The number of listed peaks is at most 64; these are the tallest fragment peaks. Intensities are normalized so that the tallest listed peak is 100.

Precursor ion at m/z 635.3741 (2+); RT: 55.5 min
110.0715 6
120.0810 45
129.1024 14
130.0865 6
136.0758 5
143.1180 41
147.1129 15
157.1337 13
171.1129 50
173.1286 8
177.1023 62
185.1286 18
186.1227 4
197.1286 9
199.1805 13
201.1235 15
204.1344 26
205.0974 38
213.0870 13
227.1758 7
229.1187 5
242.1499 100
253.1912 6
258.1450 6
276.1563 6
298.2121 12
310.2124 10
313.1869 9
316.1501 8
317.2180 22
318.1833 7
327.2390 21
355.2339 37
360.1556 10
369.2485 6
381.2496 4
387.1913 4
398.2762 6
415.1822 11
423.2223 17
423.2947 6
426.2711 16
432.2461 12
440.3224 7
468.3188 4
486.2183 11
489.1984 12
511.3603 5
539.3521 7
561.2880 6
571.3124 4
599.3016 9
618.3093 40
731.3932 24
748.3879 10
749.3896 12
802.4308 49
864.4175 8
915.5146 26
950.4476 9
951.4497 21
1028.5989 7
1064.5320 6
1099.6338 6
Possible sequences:
1. GIALIALGEDIGK, probability 99%
Mods: none
Formula: C57H100N14O18
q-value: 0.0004
Source protein: 26S proteasome regulatory subunit RPN1 (RPN1, P38764)
Position in protein: 742-754
Taxon: Saccharomyces cerevisiae
Residues whose order the peaks leave open: G1-I2
Matched peaks: y1-18 at 129.1024 | y1-17 at 130.0865 | a2 at 143.1180 | y1 at 147.1129 | internal IA-28 at 157.1337 | b2 at 171.1129 | internal IA at 185.1286 | y2-18 at 186.1227 | internal LI-28 at 199.1805 | internal DI-28 at 201.1235 | y2 at 204.1344 | internal LI at 227.1758 | internal DI at 229.1187 | b3 at 242.1499 | internal IAL at 298.2121 | y3 at 317.2180 | a4 at 327.2390 | b4 at 355.2339 | internal ALIA at 369.2485 | internal LGED at 415.1822 | y4 at 432.2461 | a5 at 440.3224 | b5 at 468.3188 | a6 at 511.3603 | b6 at 539.3521 | y5 at 561.2880 | y6 at 618.3093 | y7 at 731.3932 | y8 at 802.4308 | y9 at 915.5146 | y10 at 1028.5989 | y11 at 1099.6338

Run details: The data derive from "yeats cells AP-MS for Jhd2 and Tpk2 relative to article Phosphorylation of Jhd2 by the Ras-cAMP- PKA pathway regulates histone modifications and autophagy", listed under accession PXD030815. Sample organism: Saccharomyces cerevisiae. Conditions of this sample: material: affinity-purified protein complexes from cell lysate; medium: YPD rich medium; time: grown to OD600 1.0; extract: anti-FLAG or IgG bead affinity purification, on-bead trypsin digest. For digestion, trypsin was used. Acquired on Q Exactive HF with HCD.